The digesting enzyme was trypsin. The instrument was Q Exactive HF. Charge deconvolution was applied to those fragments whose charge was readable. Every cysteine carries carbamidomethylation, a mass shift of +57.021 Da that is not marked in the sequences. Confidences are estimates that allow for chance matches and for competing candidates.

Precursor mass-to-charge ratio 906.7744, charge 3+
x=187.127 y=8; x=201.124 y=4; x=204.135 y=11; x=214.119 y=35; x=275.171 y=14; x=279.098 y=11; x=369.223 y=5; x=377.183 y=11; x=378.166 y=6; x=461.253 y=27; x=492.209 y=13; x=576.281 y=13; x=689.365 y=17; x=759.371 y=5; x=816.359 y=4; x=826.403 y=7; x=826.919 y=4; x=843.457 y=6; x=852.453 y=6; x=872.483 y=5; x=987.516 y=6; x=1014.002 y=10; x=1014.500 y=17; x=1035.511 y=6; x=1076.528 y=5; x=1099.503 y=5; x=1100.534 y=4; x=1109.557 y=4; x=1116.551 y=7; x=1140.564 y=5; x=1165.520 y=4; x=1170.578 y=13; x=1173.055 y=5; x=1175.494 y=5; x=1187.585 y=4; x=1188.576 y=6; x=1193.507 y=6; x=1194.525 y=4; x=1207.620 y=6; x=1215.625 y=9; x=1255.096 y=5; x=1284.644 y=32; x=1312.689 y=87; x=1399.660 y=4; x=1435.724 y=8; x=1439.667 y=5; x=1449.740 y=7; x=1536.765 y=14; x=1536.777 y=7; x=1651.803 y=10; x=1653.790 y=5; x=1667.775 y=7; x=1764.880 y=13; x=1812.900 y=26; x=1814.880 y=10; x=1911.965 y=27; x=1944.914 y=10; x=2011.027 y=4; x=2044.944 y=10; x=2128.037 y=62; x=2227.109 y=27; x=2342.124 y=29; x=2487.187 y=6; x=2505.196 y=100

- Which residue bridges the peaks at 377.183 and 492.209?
  The gap equals 115.026 and corresponds to aspartate (D), which has a residue mass of 115.027.

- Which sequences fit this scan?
  #1 NVYDVTDFLDSHPGGAELVLDWAGK	99%

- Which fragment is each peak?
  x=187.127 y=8 ?; x=201.124 y=4 internal-VT; x=204.135 y=11 y2; x=214.119 y=35 b2; x=275.171 y=14 y3; x=279.098 y=11 internal-YD; x=369.223 y=5 ?; x=377.183 y=11 b3; x=378.166 y=6 internal-VYD; x=461.253 y=27 y4; x=492.209 y=13 b4; x=576.281 y=13 y5; x=689.365 y=17 y6; x=759.371 y=5 ?; x=816.359 y=4 ?; x=826.403 y=7 y16²⁺; x=826.919 y=4 ?; x=843.457 y=6 ?; x=852.453 y=6 ?; x=872.483 y=5 ?; x=987.516 y=6 ?; x=1014.002 y=10 y19²⁺; x=1014.500 y=17 y19²⁺ M+1; x=1035.511 y=6 ?; x=1076.528 y=5 ?; x=1099.503 y=5 ?; x=1100.534 y=4 ?; x=1109.557 y=4 ?; x=1116.551 y=7 ?; x=1140.564 y=5 ?; x=1165.520 y=4 b10-NH3; x=1170.578 y=13 ?; x=1173.055 y=5 ?; x=1175.494 y=5 ?; x=1187.585 y=4 ?; x=1188.576 y=6 ?; x=1193.507 y=6 ?; x=1194.525 y=4 ?; x=1207.620 y=6 ?; x=1215.625 y=9 y12; x=1255.096 y=5 ?; x=1284.644 y=32 ?; x=1312.689 y=87 y13; x=1399.660 y=4 ?; x=1435.724 y=8 ?; x=1439.667 y=5 ?; x=1449.740 y=7 y14; x=1536.765 y=14 ?; x=1536.777 y=7 y15; x=1651.803 y=10 y16; x=1653.790 y=5 ?; x=1667.775 y=7 ?; x=1764.880 y=13 y17; x=1812.900 y=26 ?; x=1814.880 y=10 ?; x=1911.965 y=27 y18; x=1944.914 y=10 ?; x=2011.027 y=4 ?; x=2044.944 y=10 ?; x=2128.037 y=62 y20; x=2227.109 y=27 y21; x=2342.124 y=29 y22; x=2487.187 y=6 y23-H2O; x=2505.196 y=100 y23

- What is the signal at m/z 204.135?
  The peak at m/z 204.135 comes from y2, that is, the last 2 residues (GK), charge 1+.

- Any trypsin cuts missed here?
  Missed cleavages: none.